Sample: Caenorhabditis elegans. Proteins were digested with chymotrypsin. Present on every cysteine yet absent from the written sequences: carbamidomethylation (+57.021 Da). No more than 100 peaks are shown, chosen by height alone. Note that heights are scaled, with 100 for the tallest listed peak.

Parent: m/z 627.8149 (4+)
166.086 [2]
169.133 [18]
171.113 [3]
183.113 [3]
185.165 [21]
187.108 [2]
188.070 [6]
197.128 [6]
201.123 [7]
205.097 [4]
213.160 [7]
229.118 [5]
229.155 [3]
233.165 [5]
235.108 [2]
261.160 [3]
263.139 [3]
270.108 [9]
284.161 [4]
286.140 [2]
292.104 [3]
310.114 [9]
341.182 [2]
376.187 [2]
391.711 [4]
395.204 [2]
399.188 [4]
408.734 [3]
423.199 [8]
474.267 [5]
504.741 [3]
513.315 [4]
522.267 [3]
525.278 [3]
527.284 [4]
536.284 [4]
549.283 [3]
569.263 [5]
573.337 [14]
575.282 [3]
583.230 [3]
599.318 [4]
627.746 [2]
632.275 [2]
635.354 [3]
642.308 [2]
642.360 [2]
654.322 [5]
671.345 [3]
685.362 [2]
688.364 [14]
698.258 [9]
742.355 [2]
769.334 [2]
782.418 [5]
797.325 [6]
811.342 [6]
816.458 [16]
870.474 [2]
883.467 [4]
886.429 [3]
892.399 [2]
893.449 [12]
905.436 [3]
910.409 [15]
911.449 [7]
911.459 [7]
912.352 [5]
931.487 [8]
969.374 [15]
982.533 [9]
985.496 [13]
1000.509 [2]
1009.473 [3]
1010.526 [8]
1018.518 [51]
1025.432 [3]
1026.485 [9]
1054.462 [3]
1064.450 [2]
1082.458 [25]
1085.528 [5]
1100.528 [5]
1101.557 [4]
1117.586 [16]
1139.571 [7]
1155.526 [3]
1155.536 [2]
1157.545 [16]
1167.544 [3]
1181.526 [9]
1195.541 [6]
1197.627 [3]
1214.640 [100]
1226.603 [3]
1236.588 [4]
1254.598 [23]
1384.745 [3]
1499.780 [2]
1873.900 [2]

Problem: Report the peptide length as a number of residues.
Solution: The peptide is 23 residues long.

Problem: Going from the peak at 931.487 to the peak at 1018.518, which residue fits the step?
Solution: Subtraction gives 87.031, which matches the residue mass of serine (S) (87.032).

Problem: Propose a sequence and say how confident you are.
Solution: VLGDHLCDVDGIPVSDKDVARDL
Reliability: very strong
Runners-up: none found

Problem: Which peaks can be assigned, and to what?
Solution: 474.267 (y4); 573.337 (y5); 688.364 (y6); 816.458 (y7); 408.734 (y7^2); 931.487 (y8); 1018.518 (y9); 1117.586 (y10); 1214.640 (y11); 1384.745 (y13); 1499.780 (y14); 1873.900 (y17); 213.160 (b2); 522.267 (b5); 635.354 (b6); 910.409 (b8); 1009.473 (b9); 1181.526 (b11); 229.118 (y2-H2O); 1000.509 (y9-H2O); 892.399 (b8-H2O); 185.165 (a2); 169.133 (int(PV-CO)); 171.113 (int(LG)); 187.108 (int(VS)); 197.128 (int(PV)); 284.161 (int(PVS)); 286.140 (int(LGD)); 310.114 (int(GDH)); 399.188 (int(PVSD)); 423.199 (int(LGDH)); 527.284 (int(PVSDK)); 642.308 (int(PVSDKD))

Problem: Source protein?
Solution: PDZ domain-containing protein (smz-2, O02063), residues 150 to 172; the same sequence is also encoded elsewhere (other genes: 1).

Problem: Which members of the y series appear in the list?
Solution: y4, y5, y6, y7, y8, y9, y10, y11, y13, y14 and y17.

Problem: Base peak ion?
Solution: At m/z 1214.640: y11, corresponding to the last 11 residues (PVSDKDVARDL), charge 1+.